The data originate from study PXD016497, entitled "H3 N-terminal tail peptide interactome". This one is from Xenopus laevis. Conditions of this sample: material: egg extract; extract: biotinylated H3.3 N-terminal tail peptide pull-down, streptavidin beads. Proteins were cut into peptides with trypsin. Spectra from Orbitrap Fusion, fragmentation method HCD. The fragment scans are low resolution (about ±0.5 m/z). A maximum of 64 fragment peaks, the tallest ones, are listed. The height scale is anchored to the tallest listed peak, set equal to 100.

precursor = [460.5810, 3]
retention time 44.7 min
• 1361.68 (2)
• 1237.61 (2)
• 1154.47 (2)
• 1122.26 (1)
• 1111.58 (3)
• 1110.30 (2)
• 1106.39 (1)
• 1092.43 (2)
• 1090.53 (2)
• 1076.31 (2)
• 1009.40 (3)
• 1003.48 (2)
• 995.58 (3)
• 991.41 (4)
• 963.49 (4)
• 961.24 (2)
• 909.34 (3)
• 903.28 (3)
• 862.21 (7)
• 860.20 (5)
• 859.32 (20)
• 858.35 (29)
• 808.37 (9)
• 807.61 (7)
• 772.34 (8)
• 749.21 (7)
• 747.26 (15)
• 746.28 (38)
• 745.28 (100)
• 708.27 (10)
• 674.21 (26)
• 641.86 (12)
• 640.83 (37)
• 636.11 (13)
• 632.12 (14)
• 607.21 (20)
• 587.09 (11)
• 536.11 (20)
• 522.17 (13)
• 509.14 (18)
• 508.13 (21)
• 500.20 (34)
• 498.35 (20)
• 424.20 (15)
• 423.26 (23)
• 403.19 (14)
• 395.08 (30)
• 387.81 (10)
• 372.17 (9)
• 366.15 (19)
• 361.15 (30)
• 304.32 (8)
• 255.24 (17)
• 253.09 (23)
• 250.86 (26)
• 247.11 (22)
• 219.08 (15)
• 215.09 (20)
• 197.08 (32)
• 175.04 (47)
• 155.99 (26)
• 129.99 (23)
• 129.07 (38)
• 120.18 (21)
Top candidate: VGLDHIASSPLDR
Confidence: 99%
Monoisotopic mass: 1378.7205 Da
Precursor mass error: +0.5 ppm
Intensity explained: 42%
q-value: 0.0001
Stretches of unproven order: G2-D4
Identified fragments:
y7 745.28
y1 175.04
y7 isotope 746.28
a2 129.07
y12²⁺ 640.83
y4 500.20
y8 858.35
y6 674.21
y8 isotope 859.32
y9²⁺ 498.35
y3 403.19
b5 522.17
y5 587.09
y9 995.58
y10-H2O 1092.43
b11 1090.53